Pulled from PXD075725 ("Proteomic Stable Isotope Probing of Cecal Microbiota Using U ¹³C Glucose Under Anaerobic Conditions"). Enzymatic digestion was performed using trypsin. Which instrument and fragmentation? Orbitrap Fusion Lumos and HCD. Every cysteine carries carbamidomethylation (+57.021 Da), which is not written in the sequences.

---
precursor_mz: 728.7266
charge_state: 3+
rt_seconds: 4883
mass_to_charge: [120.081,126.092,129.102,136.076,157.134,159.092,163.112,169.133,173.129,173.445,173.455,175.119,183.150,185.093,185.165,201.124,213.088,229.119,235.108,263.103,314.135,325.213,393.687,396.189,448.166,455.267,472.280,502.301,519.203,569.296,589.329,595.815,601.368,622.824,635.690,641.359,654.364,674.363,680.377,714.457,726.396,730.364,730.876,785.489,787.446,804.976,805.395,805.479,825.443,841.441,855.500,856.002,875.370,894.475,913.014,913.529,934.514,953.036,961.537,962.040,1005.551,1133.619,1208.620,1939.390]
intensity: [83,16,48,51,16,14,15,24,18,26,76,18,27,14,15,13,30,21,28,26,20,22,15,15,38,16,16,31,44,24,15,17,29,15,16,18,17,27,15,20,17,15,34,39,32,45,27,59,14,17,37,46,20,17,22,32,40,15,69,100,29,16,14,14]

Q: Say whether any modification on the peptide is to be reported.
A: None.

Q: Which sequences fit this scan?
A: FDPDTPVRETLQALVDIVR, 99%

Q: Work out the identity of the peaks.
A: 175.119 -> y1; 502.301 -> y4; 601.368 -> y5; 714.457 -> y6; 785.489 -> y7; 804.976 -> y14 2+; 855.500 -> y15 2+; 913.014 -> y16 2+; 961.537 -> y17 2+; 641.359 -> y17 3+; 263.103 -> b2; 953.036 -> y17-NH3 2+; 235.108 -> a2; 314.135 -> internal PDT; 120.081 -> imm F; 805.479 -> y14 2+ isotope; 856.002 -> y15 2+ isotope; 962.040 -> y17 2+ isotope